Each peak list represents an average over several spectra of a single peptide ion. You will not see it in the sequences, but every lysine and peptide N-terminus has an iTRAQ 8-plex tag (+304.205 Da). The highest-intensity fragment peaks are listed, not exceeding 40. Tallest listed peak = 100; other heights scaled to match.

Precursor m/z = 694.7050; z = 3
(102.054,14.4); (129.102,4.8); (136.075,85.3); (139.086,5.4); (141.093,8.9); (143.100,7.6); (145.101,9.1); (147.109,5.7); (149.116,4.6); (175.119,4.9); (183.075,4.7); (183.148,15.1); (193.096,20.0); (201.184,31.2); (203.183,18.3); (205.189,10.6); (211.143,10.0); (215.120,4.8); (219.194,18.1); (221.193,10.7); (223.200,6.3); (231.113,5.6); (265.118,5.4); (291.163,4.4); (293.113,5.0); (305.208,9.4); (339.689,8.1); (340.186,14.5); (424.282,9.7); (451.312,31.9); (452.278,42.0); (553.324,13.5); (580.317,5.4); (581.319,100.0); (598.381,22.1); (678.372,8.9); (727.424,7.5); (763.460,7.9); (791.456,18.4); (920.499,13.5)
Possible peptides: {"FEPLEAGSGYEFK": "99%"}
Elemental formula: C83[13C]14H144N20[15N]2O28 | Intensity explained: 69% | Cleavages seen: 8 of 12 | Protein: Elongation factor G, chloroplastic (CPEFG, Q9SI75) | Protein positions: 600-612 | Order not shown by the fragments: A6-Y10
Ion assignments:
- 581.319: b2
- 136.075: imm Y
- 452.278: b1
- 451.312: y1
- 598.381: y2
- 791.456: b4
- 183.148: PL-CO internal
- 340.186: EPL internal
- 102.054: imm E
- 553.324: a2
- 920.499: b5
- 211.143: PL internal
- 424.282: a1
- 305.208: intact tag
- 678.372: b3
- 763.460: a4
- 727.424: y3
- 265.118: YE-CO internal
- 293.113: YE internal

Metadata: organism=Arabidopsis thaliana. The fragmentation method was HCD.